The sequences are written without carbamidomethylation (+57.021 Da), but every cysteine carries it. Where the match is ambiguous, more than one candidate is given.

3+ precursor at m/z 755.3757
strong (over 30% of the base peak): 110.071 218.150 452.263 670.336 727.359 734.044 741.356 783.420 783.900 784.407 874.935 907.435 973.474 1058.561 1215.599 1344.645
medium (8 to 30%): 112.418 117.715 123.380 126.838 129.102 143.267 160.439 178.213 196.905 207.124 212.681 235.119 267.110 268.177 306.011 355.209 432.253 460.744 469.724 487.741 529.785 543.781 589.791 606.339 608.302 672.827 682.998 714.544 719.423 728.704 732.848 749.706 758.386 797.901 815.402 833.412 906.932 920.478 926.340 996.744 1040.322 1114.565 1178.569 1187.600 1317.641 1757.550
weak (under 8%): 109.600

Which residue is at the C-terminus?
Lysine (K)

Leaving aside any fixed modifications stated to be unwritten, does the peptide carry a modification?
Yes, report oxidation on M16.

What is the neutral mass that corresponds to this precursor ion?
The value is 2263.105 Da, the product of (m/z − 1.00728) and 3.

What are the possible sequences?
#1 KREETNGTGIEEHIAM[Oxidation]PHAK, probability 99%

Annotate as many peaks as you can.
ion	m/z
b13^2+	741.356
prec-64^3+	734.044
imm H	110.071
y4	452.263
y6	670.336
b12	1344.645
y7	783.420
y2	218.150
b9	973.474
b11	1215.599
y7-64	719.423
prec-17^3+	749.706
b14^2+	797.901
y6-64	606.339
int(PH-28)	207.124
b12^2+	672.827
b11^2+	608.302
int(PH)	235.119
b15^2+	833.412
y8^2+	460.744
y3	355.209
b10^2+	543.781
b13-17^2+	732.848
y10^2+	589.791
y8	920.478
a11	1187.600
b16^2+	906.932
b7	815.402
y10-64	1114.565
b6	758.386
y10	1178.569
int(EH)	267.110
b2-17	268.177
y1-18	129.102

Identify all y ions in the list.
y2, y3, y4, y6, y7, y8 and y10.